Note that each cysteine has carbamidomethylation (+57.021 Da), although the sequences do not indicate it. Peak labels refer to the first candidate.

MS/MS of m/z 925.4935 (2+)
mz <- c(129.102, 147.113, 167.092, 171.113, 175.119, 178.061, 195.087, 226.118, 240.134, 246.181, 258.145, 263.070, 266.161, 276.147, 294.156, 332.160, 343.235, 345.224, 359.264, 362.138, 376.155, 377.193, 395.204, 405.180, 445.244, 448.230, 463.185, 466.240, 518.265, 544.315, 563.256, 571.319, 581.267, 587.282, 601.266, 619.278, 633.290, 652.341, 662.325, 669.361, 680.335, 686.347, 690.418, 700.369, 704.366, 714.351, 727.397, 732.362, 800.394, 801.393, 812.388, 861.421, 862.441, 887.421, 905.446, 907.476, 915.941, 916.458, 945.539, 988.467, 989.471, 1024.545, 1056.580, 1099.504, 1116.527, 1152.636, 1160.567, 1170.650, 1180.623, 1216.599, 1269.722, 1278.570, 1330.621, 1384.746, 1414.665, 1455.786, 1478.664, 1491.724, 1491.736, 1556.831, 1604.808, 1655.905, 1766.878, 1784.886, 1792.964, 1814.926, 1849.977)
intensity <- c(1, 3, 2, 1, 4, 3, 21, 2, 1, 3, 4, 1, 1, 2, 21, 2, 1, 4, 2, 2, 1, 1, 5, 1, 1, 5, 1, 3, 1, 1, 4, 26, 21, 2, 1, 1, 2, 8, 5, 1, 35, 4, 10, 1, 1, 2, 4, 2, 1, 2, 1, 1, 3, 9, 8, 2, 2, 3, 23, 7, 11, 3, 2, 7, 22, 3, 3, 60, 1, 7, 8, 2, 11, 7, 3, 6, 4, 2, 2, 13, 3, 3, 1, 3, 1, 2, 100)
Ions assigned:
- y1, 147.113
- y2, 246.181
- y3, 359.264
- y6, 690.418
- y9, 945.539
- y11, 1170.650
- y12, 1269.722
- y13, 1384.746
- y14, 1455.786
- y15, 1556.831
- y16, 1655.905
- y17, 1792.964
- b2, 195.087
- b3, 294.156
- b4, 395.204
- b5, 466.240
- b6, 581.267
- b7, 680.335
- b9, 905.446
- b12, 1160.567
- b15, 1491.724
- b16, 1604.808
- y1-H2O, 129.102
- y10-NH3, 1056.580
- y11-H2O, 1152.636
- b3-H2O, 276.147
- b4-H2O, 377.193
- b5-H2O, 448.230
- b6-H2O, 563.256
- b7-H2O, 662.325
- a2, 167.092
- a3, 266.161
- a7, 652.341
- precursor, 1849.977
- PQ internal, 226.118
- PAY internal, 332.160
- PAYI internal, 445.244
- PAYIV internal, 544.315
- PGTPAY internal, 587.282
Candidate peptides: {"GHVTADVPQPGTPAYIVK": 0.99}
Modified residues: none | Calculated monoisotopic mass: 1848.9734 Da | Share of listed intensity explained: 69%

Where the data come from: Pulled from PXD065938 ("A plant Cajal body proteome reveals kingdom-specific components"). The sample under study is from Nicotiana benthamiana. For digestion, trypsin was used. These are deconvoluted peaks, so an ion of higher charge, the precursor included, can appear at its 1+ m/z.